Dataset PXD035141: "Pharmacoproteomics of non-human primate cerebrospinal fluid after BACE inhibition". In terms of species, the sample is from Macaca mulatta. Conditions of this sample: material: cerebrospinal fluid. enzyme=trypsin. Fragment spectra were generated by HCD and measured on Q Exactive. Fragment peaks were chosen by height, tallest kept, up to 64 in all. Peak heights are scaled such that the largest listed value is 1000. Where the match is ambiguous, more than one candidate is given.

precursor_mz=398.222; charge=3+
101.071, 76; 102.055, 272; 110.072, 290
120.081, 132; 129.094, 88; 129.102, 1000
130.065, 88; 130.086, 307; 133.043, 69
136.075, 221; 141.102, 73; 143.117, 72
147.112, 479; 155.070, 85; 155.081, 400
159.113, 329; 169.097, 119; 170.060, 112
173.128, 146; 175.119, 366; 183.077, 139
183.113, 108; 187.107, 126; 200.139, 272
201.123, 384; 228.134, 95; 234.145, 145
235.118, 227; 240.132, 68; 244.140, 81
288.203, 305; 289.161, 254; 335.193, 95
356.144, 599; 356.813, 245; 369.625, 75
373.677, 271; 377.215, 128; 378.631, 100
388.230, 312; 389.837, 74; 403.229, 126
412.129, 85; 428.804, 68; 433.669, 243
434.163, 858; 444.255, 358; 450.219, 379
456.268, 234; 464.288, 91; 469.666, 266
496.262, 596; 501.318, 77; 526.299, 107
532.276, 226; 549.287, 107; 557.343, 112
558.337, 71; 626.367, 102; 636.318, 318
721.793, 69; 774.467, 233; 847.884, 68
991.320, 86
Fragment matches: 147.112 [y1 +K]; 234.145 [y2 +S]; 335.193 [y3 +T]; 450.219 [y4 +D]; 549.287 [y5 +V]; 636.318 [y6 +S]; 244.140 [b2 +SR]; 444.255 [b4 +VT]; 557.343 [b5 +L]; 129.102 [y1-18]; 130.086 [y1-17]; 626.367 [b6-18]
Shortlist:
1. SRVTLSVDTSK - 0.99
Modified residues: none | Chemical formula: C49H89N15O19 | Calculated mass: 1191.6459 Da | Explained intensity: 25% | Cleavages seen: 8 of 10 | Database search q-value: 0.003 | Neutral mass: 1191.644 Da | Residues whose order the peaks leave open: S1-R2, V3-T4